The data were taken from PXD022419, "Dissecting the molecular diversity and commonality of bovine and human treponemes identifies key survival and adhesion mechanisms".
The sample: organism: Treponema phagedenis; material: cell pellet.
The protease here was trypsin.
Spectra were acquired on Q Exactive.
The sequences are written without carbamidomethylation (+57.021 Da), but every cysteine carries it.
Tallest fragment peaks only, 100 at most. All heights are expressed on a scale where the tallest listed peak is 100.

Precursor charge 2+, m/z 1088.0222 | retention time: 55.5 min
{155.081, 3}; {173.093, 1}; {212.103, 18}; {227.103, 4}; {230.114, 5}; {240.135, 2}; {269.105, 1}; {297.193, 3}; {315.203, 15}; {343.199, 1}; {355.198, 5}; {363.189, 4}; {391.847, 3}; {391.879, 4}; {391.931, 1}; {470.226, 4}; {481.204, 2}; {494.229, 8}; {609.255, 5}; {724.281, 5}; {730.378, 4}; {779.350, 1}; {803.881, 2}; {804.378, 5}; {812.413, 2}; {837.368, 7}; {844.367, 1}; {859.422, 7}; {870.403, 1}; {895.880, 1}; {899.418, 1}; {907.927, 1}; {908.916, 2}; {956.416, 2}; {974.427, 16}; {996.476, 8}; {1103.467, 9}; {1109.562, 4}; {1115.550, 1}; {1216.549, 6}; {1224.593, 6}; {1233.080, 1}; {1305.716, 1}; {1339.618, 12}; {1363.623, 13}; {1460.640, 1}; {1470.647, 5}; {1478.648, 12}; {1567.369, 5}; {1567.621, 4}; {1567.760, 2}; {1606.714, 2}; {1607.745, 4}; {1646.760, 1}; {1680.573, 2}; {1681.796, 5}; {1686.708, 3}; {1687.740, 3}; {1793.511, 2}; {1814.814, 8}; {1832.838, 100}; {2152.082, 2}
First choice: ATGIPEKDFLEHLDDMSEK (99%)
Modified residues: none
Molecular formula: C94H147N23O34S
Calculated mass: 2174.0201 Da
Precursor error: +4.5 ppm
Explained intensity: 73%
Bond coverage: 14 of 18
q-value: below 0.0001
Fragment assignments: 1832.838 y15, 212.103 b3-18, 974.427 y8, 315.203 a4, 1363.623 y11, 1478.648 y12, 1103.467 y9, 1814.814 y15-18, 494.229 y4, 837.368 y7, 1216.549 y10, 1681.796 b15, 230.114 b3, 609.255 y5, 355.198 int(PEK), 724.281 y6, 470.226 int(PEKD), 363.189 y3, 227.103 int(PE), 730.378 int(PEKDFL), 155.081 b2-18, 812.413 b8, 803.881 y13(2+), 956.416 y8-18, 481.204 int(HLDD), 907.927 y15-18(2+), 173.093 b2, 343.199 b4, 1460.640 y12-18